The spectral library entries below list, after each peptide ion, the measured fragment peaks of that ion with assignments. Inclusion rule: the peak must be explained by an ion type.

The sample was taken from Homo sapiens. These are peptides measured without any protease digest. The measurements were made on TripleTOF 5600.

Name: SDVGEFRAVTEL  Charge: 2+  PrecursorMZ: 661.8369
231.099 12 int(TE)
243.137 17 y2-H2O
362.195 15 y3
835.480 24 y7
862.431 14 b8
961.499 25 b9
964.493 11 y8
1021.531 100 y9
1034.538 17 a10
1044.561 12 b10-H2O
1062.543 26 b10
1120.623 21 y10
1191.599 18 b11
Certainty: very high

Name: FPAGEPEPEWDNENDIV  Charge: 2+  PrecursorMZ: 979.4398
226.114 12 int(PAG)
231.170 12 y2
355.162 28 int(PAGE)
473.160 21 int(DNEN)
502.225 21 b5
642.258 18 int(PEWDN)
728.336 100 b7
825.363 15 b8
936.434 19 b9-H2O
954.449 70 b9
1140.515 34 b10
1255.564 39 b11
1498.610 32 b13
1727.672 16 b15
Certainty: very high